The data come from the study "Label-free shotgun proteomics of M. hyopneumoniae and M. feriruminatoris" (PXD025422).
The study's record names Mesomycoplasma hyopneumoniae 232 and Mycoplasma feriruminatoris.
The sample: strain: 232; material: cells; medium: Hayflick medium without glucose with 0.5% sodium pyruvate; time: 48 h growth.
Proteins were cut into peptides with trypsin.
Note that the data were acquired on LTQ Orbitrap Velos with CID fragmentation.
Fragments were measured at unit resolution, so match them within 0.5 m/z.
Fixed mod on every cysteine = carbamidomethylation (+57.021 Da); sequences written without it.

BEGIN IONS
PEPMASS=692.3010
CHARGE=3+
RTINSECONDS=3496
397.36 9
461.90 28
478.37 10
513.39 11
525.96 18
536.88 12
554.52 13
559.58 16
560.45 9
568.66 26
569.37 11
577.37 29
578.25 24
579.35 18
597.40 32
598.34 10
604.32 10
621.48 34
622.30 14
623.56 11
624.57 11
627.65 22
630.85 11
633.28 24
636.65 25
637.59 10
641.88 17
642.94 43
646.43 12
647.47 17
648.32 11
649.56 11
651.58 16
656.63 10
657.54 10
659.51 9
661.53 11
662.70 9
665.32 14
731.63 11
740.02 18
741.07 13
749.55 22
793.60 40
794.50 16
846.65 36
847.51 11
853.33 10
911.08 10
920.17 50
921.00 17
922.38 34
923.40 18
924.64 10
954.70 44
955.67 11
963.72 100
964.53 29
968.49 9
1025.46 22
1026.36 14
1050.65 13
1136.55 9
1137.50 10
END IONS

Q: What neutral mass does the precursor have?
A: 2073.881 Da; that is (m/z − 1.00728) times 3.

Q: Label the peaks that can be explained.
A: 853.33 y7 | 968.49 y8 +D | 1025.46 y9 +G | 513.39 y9(2+) | 577.37 y10(2+) +Q | 641.88 y11(2+) +E | 740.02 y13(2+) +PV | 597.40 b6 | 793.60 b8 +PV | 397.36 b8(2+) | 922.38 b9 +E | 461.90 b9(2+) | 1050.65 b10 +Q | 525.96 b10(2+) | 554.52 b11(2+) +G | 749.55 b14(2+) +DM(ox)Q | 846.65 b16(2+) +GH | 920.17 b17(2+) +F | 963.72 b18(2+) +S | 642.94 b18(3+) | 954.70 b18-18(2+) | 598.34 b6 isotope | 794.50 b8 isotope | 923.40 b9 isotope | 1026.36 y9 isotope

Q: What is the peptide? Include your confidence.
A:
* SGTHTLPVEQGDM(ox)QGHFSM, firm